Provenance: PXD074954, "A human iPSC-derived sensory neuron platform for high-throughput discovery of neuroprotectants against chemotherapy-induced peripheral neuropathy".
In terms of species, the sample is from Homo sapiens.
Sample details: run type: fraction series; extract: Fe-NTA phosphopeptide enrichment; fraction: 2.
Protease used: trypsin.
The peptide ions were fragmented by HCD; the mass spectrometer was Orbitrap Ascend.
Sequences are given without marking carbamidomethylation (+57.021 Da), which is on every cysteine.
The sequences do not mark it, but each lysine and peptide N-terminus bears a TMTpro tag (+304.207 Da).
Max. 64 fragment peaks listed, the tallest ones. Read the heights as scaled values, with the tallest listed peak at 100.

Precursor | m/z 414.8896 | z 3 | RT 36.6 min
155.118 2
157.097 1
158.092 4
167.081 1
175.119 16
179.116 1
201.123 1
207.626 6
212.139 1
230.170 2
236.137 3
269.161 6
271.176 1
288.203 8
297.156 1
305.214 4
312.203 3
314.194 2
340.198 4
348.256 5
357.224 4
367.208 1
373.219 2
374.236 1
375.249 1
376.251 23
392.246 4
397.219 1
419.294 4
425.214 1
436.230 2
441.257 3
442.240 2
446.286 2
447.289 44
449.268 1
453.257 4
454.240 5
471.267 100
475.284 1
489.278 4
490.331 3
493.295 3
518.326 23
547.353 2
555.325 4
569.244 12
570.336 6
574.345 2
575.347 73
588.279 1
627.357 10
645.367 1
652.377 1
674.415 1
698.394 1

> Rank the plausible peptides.
AAAGVGGS(ph)LR
Confidence in the match: confident

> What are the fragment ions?
471.27,y(5)-H3PO4
575.35,b(4)
447.29,b(2)
518.33,b(3)
376.25,b(1)
175.12,y(1)
569.24,y(5)
627.36,y(7)-H3PO4
288.20,y(2)
570.34,y(6)-H3PO4
207.63,y(4)-H3PO4^2
348.26,a(1)
419.29,a(2)
158.09,y(1)-NH3
357.22,y(3)-H3PO4
305.21,intact tag
236.14,y(5)-H3PO4^2
490.33,a(3)
547.35,a(4)
179.12,y(3)-H3PO4^2
674.42,b(5)
157.10,internal-GV
698.39,y(8)-H3PO4
271.18,y(2)-NH3